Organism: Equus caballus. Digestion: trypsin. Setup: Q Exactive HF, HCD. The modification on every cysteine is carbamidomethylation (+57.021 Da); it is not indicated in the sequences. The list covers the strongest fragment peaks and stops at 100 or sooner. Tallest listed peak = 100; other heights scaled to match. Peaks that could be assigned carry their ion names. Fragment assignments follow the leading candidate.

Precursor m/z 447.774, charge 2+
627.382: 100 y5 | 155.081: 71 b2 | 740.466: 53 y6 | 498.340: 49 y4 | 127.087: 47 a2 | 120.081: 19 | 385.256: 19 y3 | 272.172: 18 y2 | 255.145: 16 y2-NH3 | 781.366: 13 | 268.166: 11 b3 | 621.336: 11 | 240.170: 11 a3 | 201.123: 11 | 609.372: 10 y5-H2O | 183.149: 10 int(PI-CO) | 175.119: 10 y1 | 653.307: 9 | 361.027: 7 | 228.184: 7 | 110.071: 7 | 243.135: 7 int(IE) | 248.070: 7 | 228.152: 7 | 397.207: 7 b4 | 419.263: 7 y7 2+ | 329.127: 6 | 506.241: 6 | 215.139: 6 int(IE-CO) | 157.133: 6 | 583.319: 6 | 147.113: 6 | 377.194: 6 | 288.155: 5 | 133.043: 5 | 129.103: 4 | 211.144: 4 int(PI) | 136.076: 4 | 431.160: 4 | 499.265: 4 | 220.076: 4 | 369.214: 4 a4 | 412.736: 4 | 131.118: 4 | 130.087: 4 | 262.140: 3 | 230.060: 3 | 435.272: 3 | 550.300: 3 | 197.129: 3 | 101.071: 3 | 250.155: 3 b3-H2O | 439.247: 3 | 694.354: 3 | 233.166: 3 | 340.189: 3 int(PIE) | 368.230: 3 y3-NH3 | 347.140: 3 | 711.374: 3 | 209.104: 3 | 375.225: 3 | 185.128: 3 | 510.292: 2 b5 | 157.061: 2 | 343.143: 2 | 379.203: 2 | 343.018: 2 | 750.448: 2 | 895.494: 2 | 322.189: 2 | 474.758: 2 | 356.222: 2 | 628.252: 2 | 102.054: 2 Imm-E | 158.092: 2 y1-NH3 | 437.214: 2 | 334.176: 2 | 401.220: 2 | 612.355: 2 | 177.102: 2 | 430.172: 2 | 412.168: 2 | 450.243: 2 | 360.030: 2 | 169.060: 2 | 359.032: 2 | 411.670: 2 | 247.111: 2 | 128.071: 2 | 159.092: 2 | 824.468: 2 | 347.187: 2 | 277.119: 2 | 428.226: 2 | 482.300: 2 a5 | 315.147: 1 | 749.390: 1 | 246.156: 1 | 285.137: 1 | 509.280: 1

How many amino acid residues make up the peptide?
Residue count: 8.

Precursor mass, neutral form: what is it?
893.533 Da. Working: subtract the proton mass 1.00728 from the m/z, then multiply by 2.

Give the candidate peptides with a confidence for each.
- GPIEIIPR, probability 99%

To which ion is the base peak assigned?
The signal at m/z 627.382 is annotated y5: the last 5 residues (EIIPR), charge 1+.

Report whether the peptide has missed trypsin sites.
No.